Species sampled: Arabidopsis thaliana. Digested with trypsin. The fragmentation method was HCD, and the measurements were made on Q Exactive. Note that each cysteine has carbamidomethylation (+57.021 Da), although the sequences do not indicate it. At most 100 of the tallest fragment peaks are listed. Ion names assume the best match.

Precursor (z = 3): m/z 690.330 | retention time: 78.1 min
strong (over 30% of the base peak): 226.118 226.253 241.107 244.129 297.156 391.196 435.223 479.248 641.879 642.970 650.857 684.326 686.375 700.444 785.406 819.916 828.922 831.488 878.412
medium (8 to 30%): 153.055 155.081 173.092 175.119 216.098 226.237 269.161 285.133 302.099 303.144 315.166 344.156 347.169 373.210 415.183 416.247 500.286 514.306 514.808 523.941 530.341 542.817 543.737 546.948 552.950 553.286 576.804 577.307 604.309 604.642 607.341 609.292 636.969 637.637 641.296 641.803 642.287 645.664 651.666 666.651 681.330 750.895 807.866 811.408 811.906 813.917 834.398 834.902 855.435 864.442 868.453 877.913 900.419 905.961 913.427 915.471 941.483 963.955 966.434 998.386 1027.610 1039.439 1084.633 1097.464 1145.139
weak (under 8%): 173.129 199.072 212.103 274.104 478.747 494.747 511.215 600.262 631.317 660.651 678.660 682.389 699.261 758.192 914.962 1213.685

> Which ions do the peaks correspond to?
175.119 -> y1, 226.118 -> b3-H2O, 244.129 -> b3, 274.104 -> internal SEG, 297.156 -> b4-H2O, 315.166 -> b4, 416.247 -> y7^2, 514.306 -> y9^2, 530.341 -> y4, 542.817 -> y10^2, 600.262 -> b7-H3PO4, 607.341 -> y11^2, 609.292 -> y17^3, 642.970 -> y18^3, 650.857 -> y12^2, 666.651 -> y19^3, 684.326 -> prec-H2O^3, 686.375 -> y13^2, 700.444 -> y6, 750.895 -> y14^2, 785.406 -> y15-H3PO4^2, 828.922 -> y16-H3PO4^2, 831.488 -> y7, 834.398 -> y15^2, 834.902 -> y15^2 M+1, 864.442 -> y17-H3PO4^2, 877.913 -> y16^2, 878.412 -> y16^2 M+1, 913.427 -> y17^2, 914.962 -> y18-H3PO4^2, 915.471 -> y18-H3PO4^2 M+1, 963.955 -> y18^2, 1027.610 -> y9, 1084.633 -> y10, 1213.685 -> y11

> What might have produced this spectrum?
AATASS[Phospho]EASEGPVMGLINKR (confident)